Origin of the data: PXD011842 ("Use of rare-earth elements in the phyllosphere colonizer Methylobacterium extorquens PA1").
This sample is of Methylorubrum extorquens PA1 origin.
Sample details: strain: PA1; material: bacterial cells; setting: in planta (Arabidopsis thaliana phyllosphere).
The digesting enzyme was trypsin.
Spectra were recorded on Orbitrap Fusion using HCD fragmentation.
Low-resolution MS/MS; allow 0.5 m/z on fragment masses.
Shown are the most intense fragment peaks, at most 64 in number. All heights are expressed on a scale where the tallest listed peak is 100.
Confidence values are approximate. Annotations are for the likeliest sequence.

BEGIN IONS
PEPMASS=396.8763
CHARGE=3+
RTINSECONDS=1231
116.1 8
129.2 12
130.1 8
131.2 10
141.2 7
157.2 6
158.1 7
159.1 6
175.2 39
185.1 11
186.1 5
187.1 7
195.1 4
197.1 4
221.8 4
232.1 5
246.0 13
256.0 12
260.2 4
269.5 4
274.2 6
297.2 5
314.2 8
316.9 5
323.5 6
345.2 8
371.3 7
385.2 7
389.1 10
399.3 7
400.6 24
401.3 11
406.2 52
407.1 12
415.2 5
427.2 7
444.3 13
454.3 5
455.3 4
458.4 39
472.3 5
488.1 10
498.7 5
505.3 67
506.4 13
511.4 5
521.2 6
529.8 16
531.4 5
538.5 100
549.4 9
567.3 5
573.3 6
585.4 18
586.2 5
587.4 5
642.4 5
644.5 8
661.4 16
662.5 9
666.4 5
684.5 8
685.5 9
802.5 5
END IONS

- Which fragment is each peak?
  175.2 -> y1 +R | 345.2 -> y3 +AV | 444.3 -> y4 +V | 573.3 -> y5 +E | 644.5 -> y6 +A | 400.6 -> y7^2 +R | 538.5 -> y9^2 +C[+57.0215]D | 389.1 -> b3 +LC[+57.0215]D | 158.1 -> y1-NH3 | 246.0 -> a2 | 458.4 -> y8^2 or b8^2

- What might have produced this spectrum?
  LC[+57.0215]DRAEVAVR (0.99)

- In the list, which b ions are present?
  b3.

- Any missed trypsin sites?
  Cleavage was missed after R4, for a total of 1.